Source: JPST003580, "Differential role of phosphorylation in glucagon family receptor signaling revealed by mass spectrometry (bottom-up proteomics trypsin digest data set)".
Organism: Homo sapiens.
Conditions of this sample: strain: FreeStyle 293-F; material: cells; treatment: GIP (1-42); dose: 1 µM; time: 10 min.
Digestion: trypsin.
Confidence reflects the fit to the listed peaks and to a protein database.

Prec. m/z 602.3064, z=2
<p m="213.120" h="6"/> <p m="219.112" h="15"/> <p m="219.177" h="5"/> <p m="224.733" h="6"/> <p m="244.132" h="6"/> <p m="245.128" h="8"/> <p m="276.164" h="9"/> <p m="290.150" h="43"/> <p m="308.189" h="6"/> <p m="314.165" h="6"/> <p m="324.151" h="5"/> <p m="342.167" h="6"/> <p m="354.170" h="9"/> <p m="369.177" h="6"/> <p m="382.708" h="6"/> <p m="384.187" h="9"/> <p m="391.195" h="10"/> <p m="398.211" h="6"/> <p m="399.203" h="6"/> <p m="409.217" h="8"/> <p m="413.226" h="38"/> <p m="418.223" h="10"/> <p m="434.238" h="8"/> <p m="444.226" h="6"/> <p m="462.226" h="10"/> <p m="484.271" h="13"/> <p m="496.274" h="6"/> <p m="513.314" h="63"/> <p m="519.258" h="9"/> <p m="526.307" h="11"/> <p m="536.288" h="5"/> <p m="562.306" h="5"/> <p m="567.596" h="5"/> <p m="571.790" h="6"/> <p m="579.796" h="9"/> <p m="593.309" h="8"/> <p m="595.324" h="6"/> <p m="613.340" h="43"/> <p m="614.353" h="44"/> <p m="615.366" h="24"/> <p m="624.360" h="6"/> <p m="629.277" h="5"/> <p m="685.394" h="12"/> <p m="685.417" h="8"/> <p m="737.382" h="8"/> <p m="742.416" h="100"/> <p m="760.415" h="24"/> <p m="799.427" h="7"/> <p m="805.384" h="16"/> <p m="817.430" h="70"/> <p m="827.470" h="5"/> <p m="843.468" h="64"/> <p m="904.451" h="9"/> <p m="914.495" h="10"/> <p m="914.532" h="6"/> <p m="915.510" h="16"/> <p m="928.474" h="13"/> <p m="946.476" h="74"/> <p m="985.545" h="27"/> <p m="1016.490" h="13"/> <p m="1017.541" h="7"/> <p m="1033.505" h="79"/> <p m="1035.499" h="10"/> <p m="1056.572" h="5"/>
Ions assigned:
ion	m/z
y2	276.16
b3-H2O	369.18
y7 2+	409.22
y3	413.23
y4	526.31
prec-H2O 2+	593.31
y5-H2O	595.32
y5	613.34
y6	760.42
y7-H2O	799.43
y7	817.43
y8-H2O	928.47
y8	946.48
y9-NH3	1016.49
y9	1033.51
Possible identities:
1. [Carbamidomethyl]-LSEGFSIHTR (moderate, 80%)
Neutral mass: 1202.598 Da